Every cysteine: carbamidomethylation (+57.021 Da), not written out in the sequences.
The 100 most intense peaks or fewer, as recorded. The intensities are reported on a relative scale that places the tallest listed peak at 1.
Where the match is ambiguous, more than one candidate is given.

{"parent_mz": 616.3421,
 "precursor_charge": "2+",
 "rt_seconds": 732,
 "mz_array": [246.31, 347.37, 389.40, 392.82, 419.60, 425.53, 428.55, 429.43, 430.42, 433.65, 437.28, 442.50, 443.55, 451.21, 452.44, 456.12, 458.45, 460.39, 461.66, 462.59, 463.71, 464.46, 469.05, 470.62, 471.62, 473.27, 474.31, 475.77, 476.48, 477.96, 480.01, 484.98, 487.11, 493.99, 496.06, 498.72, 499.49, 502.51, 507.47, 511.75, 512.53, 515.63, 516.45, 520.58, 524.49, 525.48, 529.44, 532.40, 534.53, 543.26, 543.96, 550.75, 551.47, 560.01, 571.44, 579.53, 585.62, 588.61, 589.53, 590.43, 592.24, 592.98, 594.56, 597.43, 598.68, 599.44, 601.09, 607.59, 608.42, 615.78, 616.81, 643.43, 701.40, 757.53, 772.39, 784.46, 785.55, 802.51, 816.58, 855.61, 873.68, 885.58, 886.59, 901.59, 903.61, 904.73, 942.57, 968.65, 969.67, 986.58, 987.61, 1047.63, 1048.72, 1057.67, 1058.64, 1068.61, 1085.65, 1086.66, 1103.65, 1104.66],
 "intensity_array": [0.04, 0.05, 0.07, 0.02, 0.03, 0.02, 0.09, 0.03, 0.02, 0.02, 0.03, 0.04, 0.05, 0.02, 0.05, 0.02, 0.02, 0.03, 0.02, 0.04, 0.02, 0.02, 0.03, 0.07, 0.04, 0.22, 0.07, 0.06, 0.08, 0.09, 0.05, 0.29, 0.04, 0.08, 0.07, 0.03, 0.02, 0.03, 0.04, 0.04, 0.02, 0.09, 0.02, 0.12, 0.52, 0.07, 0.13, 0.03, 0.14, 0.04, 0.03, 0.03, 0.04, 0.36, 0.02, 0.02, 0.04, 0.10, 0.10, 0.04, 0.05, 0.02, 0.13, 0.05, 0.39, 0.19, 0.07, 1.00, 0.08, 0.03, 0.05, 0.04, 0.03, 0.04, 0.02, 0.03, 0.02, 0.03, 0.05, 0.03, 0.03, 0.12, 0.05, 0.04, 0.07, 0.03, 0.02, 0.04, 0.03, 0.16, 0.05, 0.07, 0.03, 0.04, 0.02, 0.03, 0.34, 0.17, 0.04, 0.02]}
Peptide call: LAGSSGR[+14.0157]GGQTVK (prob. 99%)
Elemental formula: C50H90N18O18 | Monoisotopic mass: 1230.6680 Da | Mass error: +1.3 ppm | Matched intensity: 53% | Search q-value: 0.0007 | From protein: Plakophilin-2 (PKP2, Q99959) | Protein positions: 40-52 | Neutral mass: 1230.670 Da
Explained peaks: 246.31 y2, 347.37 y3, 473.27 b6, 474.31 b6 isotope, 484.98 b11-18^2, 524.49 y11^2, 532.40 y5, 534.53 b12-18^2, 560.01 y12^2, 571.44 y6-18, 589.53 y6, 590.43 y6 isotope, 607.59 precursor-18^2, 643.43 b7, 757.53 b9, 816.58 y8, 885.58 b10 or y9-18, 903.61 y9, 904.73 y9 isotope, 968.65 b11-18, 969.67 b11-18 isotope, 986.58 b11, 987.61 b11 isotope, 1047.63 y11, 1048.72 y11 isotope, 1068.61 b12-17, 1085.65 b12, 1086.66 b12 isotope

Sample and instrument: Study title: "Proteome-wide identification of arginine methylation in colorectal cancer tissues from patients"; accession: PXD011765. Sample: Homo sapiens. Experimental condition: material: colon tumour tissue, pooled from 10 patients; clinical group: colorectal cancer stage II and III. The digesting enzyme was trypsin. Fragmentation was carried out by CID, with LTQ Orbitrap Velos as the instrument. Fragment masses are of low resolution, good to about 0.5 m/z.